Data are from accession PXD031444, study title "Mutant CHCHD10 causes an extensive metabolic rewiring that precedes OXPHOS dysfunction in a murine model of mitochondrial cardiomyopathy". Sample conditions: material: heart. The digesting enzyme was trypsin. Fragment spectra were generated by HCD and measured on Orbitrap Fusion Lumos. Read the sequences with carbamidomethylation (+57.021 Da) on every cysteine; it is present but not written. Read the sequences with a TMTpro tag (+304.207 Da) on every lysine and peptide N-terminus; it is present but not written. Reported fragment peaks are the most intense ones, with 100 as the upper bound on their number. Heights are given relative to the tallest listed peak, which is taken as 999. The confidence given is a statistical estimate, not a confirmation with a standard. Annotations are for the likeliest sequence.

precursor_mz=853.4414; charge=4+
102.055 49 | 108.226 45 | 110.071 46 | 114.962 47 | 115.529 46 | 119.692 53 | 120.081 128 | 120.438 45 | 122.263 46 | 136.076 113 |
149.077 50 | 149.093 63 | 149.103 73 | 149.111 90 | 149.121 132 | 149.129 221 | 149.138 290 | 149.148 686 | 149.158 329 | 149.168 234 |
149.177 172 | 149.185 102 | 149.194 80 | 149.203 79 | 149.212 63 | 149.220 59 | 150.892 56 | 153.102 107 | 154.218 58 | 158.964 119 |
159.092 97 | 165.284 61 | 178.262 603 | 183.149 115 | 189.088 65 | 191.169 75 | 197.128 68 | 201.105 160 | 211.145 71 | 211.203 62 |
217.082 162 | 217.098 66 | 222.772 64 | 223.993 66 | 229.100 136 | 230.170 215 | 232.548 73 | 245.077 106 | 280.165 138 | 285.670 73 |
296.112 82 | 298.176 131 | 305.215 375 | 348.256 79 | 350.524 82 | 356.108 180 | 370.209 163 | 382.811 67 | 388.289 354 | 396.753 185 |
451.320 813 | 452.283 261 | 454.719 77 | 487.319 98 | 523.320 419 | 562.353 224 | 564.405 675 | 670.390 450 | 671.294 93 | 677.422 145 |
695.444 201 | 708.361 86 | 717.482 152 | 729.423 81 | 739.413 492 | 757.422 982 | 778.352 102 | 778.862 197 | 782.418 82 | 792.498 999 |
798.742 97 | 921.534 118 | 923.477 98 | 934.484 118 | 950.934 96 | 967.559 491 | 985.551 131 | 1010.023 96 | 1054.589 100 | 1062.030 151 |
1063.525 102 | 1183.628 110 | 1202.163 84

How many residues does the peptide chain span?
Peptide length = 21 residues.

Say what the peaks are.
y1 at 451.320 | y2 at 564.405 | y3 at 695.444 | y4 at 792.498 | y4^2 at 396.753 | y5 at 921.534 | y6^2 at 677.422 | b1 at 452.283 | b2 at 523.320 | b3 at 670.390 | b4 at 757.422 | b6 at 967.559 | b7 at 1054.589 | b8 at 1183.628 | b4-H2O at 739.413 | a4 at 729.423 | int(PL-CO) at 183.149 | int(SE-CO) at 189.088 | int(PM-CO) at 201.105 | int(PL) at 211.145 | int(SE) at 217.082 | int(PM) at 229.100 | int(ED) at 245.077 | int(SPL-H2O) at 280.165 | int(SPL) at 298.176 | int(KE) at 562.353 | imm. E at 102.055 | imm. F at 120.081 | tag ion at 305.215

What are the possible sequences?
FAFSPLSEEDEEDEQKEPMLK (high, 99%)

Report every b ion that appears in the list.
b1, b2, b3, b4, b6, b7 and b8.

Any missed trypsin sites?
The peptide has 1, after K16.

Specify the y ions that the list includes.
y1, y2, y3, y4, y5 and y6.

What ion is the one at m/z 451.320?
The peak at m/z 451.320 is the ion y1, which here means the last residue (K), charge 1+.